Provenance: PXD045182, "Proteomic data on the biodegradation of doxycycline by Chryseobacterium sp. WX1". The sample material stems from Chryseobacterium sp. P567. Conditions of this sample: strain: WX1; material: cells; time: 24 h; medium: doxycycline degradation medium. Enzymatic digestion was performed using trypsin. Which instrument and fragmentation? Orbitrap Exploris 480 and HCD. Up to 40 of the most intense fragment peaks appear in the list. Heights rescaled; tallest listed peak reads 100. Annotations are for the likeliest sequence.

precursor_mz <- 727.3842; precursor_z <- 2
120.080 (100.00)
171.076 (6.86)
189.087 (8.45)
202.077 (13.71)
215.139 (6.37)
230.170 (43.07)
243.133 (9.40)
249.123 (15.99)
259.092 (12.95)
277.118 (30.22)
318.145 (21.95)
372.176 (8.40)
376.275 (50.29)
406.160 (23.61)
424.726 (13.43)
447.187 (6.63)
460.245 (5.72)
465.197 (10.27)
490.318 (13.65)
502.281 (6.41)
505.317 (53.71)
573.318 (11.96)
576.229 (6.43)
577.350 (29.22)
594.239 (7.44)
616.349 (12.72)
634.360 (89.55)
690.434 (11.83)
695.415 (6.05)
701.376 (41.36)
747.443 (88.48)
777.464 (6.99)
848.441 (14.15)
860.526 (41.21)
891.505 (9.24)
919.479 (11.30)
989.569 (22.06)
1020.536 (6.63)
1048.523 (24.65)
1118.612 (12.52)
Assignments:
  376.28 y1 +K[+229.1629]
  505.32 y2 +E
  634.36 y3 +E
  747.44 y4 +L
  860.53 y5 +L
  989.57 y6 +E
  1118.61 y7 +E
  189.09 b2 +ST
  465.20 b4 +FE
  594.24 b5 +E
  616.35 y3-18
  171.08 b2-18
  318.15 b3-18
  447.19 b4-18
  576.23 b5-18
  215.14 internal EL-28
  243.13 internal EL
  249.12 internal TF
  259.09 internal EE
  277.12 internal FE
  372.18 internal EEL
  406.16 internal FEE
  120.08 imm F
  230.17 tag ion
ID: STFEELLEEK[+229.1629]
Estimated confidence: very strong
Modifications: a TMT 6/10/11-plex tag on K10 | Elemental formula: C62[13C]4H105N12[15N]O23 | Error: -0.8 ppm | Share of listed intensity explained: 75% | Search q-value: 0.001 | Source protein: DUF1015 domain-containing protein (EU348_21265, A0A411DT80) | Protein positions: 67-76 | Observed mass: 1452.754 Da | Order not fixed by the main ion series: S1-T2